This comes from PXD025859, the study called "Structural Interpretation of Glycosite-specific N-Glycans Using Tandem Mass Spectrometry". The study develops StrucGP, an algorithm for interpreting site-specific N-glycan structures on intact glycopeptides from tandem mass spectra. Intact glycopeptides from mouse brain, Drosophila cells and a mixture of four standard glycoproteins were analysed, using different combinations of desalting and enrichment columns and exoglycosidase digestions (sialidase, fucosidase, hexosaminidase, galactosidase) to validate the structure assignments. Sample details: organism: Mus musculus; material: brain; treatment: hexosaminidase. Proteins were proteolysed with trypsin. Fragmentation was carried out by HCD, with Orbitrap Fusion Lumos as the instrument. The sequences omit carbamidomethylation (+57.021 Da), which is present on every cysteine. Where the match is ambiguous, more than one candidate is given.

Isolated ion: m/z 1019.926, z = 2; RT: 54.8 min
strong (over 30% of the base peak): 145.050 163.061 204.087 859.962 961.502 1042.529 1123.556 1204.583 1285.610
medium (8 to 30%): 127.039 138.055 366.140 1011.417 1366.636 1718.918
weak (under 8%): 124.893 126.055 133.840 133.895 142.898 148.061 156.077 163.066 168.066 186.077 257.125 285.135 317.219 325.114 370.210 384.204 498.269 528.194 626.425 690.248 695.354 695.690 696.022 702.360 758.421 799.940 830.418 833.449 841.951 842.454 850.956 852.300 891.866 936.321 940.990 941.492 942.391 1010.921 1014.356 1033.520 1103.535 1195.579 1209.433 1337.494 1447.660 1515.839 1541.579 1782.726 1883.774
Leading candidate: KECENCDCLQGFQLTH
Match probability: 90%
Also possible: none
Modified residues: only the fixed ones | Calculated mass: 2037.8343 Da | Cleavages seen: 7 of 15 | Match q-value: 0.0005
Matched peaks: y1 156.077 | y2 257.125 | y3 370.210 | y4 498.269 | y6 702.360 | y7 830.418 | b14++ 891.866 | b7 936.321 | b15++ 942.391 | precursor-H2O++ 1010.921 | precursor-NH3++ 1011.417 | y9 1103.535 | b9 1209.433 | b10 1337.494 | b12 1541.579 | b14 1782.726 | b15 1883.774